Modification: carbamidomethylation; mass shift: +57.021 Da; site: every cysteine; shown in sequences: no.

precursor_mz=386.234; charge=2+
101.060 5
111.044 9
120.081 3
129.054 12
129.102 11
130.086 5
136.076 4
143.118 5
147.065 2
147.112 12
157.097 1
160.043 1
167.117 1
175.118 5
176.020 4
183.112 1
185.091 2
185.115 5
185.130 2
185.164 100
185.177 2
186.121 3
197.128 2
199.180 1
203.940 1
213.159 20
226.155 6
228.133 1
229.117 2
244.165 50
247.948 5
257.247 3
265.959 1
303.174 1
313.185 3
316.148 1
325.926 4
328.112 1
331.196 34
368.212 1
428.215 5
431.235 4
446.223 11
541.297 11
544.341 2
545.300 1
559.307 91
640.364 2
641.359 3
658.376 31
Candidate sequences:
- LVLDSPK (prob. 99%)
Modifications: none; Explained intensity: 80%; Cleavages seen: 6 of 6; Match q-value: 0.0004; Organism: Dictyostelium discoideum; Neutral mass: 770.453 Da
Identified fragments: 129.102: y1-H2O; 130.086: y1-NH3; 147.112: y1; 157.097: internal SP-CO; 185.091: internal SP; 185.164: a2; 213.159: b2; 226.155: y2-H2O; 229.117: internal LD; 244.165: y2; 313.185: y3-H2O; 316.148: internal LDS; 331.196: y3; 428.215: y4-H2O; 446.223: y4; 541.297: y5-H2O; 559.307: y5; 640.364: y6-H2O; 658.376: y6

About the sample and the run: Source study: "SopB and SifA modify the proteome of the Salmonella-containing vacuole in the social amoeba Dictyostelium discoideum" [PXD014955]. The study covers Dictyostelium discoideum and Salmonella enterica subsp. enterica serovar Typhimurium str. 14028S. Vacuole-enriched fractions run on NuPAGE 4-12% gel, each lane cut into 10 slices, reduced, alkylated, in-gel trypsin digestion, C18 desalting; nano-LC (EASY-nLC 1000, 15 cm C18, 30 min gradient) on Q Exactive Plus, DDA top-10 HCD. Sample conditions: fraction: gel slice 3. The peptides come from proteins digested with trypsin. Ions fragmented via HCD.